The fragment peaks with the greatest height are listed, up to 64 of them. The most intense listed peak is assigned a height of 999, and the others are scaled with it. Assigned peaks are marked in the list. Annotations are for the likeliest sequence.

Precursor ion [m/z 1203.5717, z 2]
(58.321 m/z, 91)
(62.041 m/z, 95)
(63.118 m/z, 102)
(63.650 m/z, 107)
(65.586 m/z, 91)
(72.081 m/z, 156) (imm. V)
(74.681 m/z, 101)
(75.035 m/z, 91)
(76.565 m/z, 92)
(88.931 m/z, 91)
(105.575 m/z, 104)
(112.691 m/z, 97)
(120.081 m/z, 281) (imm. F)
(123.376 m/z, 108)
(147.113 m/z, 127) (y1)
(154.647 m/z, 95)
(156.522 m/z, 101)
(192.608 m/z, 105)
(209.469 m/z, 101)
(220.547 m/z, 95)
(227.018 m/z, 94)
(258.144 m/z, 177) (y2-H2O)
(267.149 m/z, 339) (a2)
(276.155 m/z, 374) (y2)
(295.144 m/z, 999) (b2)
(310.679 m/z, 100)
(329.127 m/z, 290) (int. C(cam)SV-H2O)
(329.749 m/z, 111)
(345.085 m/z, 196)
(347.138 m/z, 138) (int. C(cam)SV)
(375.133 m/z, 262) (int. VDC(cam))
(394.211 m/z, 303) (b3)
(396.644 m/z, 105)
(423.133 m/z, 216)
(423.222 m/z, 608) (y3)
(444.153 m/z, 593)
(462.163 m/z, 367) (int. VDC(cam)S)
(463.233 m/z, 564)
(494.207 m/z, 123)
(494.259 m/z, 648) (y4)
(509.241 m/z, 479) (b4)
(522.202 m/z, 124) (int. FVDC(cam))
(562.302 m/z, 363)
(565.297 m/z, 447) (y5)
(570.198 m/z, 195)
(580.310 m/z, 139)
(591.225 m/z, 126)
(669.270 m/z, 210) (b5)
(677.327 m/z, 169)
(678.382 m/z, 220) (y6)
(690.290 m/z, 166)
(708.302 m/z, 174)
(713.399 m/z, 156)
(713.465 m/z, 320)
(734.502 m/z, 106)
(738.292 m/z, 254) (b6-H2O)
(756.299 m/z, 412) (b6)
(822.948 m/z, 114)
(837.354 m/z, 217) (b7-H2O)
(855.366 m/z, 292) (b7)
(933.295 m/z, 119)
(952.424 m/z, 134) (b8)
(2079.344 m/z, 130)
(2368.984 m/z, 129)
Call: FFVDC(cam)SVPVNDSVFDLAAFEK
Confidence: 99%
Theoretical neutral mass: 2405.1249 Da
Mass error: +1.6 ppm
Matched intensity: 56%
Protein: Large subunit ribosomal protein L22e (CNAG_06811, J9VK98)
Protein positions: 20-40
Neutral mass: 2405.129 Da
Stretches of unproven order: V9-D15

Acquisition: Species: Cryptococcus neoformans VNI. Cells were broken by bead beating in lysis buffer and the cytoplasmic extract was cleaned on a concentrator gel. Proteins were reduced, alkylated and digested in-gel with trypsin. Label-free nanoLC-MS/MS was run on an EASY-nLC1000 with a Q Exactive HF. Experimental condition: strain: clinical isolate 2807 (VNI); material: cytoplasmic protein extract of yeast cells; medium: minimal medium. Protein digestion was performed with trypsin. The peptides were measured on Q Exactive HF.